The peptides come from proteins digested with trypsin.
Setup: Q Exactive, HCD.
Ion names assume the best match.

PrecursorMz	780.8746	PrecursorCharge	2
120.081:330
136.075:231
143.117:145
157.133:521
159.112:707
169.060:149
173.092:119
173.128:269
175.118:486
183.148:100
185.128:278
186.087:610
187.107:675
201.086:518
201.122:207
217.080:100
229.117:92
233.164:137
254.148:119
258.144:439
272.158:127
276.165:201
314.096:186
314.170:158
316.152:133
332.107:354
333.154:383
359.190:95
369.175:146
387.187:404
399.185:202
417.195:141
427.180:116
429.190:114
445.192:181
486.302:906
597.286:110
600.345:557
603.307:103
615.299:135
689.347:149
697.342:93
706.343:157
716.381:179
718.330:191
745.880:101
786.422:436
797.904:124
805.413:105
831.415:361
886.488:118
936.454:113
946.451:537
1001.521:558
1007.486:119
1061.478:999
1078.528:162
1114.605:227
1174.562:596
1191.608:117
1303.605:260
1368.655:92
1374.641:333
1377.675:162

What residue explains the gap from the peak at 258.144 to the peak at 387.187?
The step is 129.043; glutamate (E) has residue mass 129.043 and matches it.

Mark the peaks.
a2	159.112
int. AE-CO	173.092
y1	175.118
b2	187.107
int. AE	201.086
int. LD-CO	201.122
int. LD	229.117
b3	258.144
y2	276.165
int. AEL	314.170
a4	359.190
b4-H2O	369.175
b4	387.187
y4	486.302
b6-H2O	597.286
y5	600.345
b6	615.299
y6	786.422
y7	946.451
y8	1061.478
y9	1174.562
y10	1303.605
y11	1374.641

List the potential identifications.
SVAELDC[Carbamidomethyl]WNPLTR
How sure: near certain